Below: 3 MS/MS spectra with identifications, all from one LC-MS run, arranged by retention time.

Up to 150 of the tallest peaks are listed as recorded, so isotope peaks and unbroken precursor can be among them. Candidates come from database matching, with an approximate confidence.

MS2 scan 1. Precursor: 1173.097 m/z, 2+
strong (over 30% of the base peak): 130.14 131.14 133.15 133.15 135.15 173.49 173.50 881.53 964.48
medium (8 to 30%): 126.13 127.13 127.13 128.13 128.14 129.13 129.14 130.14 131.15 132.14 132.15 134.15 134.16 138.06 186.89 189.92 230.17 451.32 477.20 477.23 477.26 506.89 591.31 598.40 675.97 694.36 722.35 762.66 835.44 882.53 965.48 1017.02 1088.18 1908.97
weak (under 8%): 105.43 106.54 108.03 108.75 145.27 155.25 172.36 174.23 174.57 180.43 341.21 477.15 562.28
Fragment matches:
126.13  reporter
127.13  reporter
127.13  reporter
128.13  reporter
128.14  reporter
129.13  reporter
129.14  reporter
130.14  reporter
130.14  reporter
131.14  reporter
131.15  reporter
132.14  reporter
132.15  reporter
133.15  reporter
133.15  reporter
134.15  reporter
134.16  reporter
135.15  reporter
451.32  y1+
477.26  b2+
591.31  b3+
598.40  y2+
694.36  a4+
722.35  b4+
835.44  b5+
881.53  y4+
882.53  y4+ isotope
964.48  b6+
965.48  b6+ isotope
ID: [TMTpro]-GDNMLEPSANMPWFK[TMTpro]
Estimated probability: 0.99
Lower-ranked matches: -
Bond coverage: 8 of 14; Source protein: Elongation factor 1-alpha 1 (Eef1a1, P10126); Location: 198-212; Protein's organism: Mus musculus; Order not shown by the fragments: G1-D2, P7-M11, P12-W13

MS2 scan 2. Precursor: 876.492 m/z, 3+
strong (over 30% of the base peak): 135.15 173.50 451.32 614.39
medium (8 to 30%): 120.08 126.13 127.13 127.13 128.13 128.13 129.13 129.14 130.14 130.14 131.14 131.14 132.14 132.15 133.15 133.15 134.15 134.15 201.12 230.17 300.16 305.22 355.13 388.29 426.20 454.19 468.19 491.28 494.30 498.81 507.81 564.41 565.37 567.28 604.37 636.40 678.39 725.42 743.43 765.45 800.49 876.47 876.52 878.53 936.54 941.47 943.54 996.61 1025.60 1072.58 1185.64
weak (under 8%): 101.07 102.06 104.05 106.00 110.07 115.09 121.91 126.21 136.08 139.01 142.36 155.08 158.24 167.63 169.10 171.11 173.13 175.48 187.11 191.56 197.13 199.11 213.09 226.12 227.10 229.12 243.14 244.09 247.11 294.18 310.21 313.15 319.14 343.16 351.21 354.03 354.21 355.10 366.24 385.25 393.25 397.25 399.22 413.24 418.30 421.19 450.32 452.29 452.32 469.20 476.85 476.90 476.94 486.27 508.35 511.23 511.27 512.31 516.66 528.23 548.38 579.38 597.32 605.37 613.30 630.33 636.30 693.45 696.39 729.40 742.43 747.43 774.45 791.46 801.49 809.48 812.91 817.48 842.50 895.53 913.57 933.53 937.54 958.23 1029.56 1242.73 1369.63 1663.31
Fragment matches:
102.06  imm. E
120.08  imm. F
126.13  reporter
127.13  reporter
127.13  reporter
128.13  reporter
128.13  reporter
129.13  reporter
129.14  reporter
130.14  reporter
130.14  reporter
131.14  reporter
131.14  reporter
132.14  reporter
132.15  reporter
133.15  reporter
133.15  reporter
134.15  reporter
134.15  reporter
135.15  reporter
136.08  imm. Y
171.11  b2+
300.16  b3+
305.22  tag ion
319.14  int(GFN)
343.16  int(NVE)
385.25  a4+
399.22  int(GEIV)
413.24  b4+
451.32  y1+
452.32  y1+ isotope
494.30  b5-H2O+
512.31  b5+
614.39  y2+
696.39  b7-H2O+
725.42  y3-H2O+
743.43  y3+
809.48  b8-H2O+
842.50  y4+
943.54  y5+
1025.60  b10+
1072.58  y6+
ID: LGEIVTTIPTIGFNVETVEYK[TMTpro]
Estimated probability: 0.99
Lower-ranked matches: -
Bond coverage: 11 of 20; Order not shown by the fragments: L1-G2, T6-T10, I11-V15

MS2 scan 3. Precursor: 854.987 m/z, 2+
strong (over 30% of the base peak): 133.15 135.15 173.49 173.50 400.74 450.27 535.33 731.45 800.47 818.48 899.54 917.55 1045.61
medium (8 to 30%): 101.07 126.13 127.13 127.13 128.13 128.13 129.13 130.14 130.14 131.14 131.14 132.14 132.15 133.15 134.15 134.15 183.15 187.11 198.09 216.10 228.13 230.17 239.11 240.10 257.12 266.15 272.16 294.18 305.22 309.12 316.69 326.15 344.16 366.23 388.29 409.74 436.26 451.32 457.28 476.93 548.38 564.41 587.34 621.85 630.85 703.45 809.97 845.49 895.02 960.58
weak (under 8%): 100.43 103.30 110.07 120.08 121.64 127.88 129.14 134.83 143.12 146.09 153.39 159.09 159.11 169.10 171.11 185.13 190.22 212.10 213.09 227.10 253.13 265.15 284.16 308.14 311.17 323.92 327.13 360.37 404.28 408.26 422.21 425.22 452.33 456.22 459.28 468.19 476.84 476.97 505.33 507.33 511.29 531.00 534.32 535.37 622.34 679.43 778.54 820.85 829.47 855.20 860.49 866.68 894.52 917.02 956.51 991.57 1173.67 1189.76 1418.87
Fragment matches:
101.07  imm. Q
120.08  imm. F
126.13  reporter
127.13  reporter
127.13  reporter
128.13  reporter
128.13  reporter
129.13  reporter
129.14  reporter
130.14  reporter
130.14  reporter
131.14  reporter
131.14  reporter
132.14  reporter
132.15  reporter
133.15  reporter
133.15  reporter
134.15  reporter
134.15  reporter
135.15  reporter
265.15  y2+
266.15  int(PVS-H2O)
272.16  int(SLA)
284.16  int(PVS)
305.22  tag ion
326.15  int(QQS-H2O)
344.16  int(QQS)
408.26  a1+
436.26  b1+
507.33  a2+
511.29  int(PVSVQ)
535.33  b2+
703.45  a4+
731.45  b4+
800.47  b5-H2O+
818.48  b5+
899.54  b6-H2O+
917.55  b6+
1045.61  b7+
1173.67  b8+
ID: [TMTpro]-MVPVSVQQSLAVF
Estimated probability: 0.99
Lower-ranked matches: -
Bond coverage: 8 of 12; Source protein: Programmed cell death 6-interacting protein (Pdcd6ip, Q9WU78); Location: 358-370; Protein's organism: Mus musculus; Order not shown by the fragments: P3-V4, S9-A11, V12-F13

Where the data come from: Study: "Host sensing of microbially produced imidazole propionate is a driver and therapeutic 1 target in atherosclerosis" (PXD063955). Source organism: Mus musculus. Proteins were cut into peptides with trypsin. Instrument: Orbitrap Fusion; fragmentation: HCD.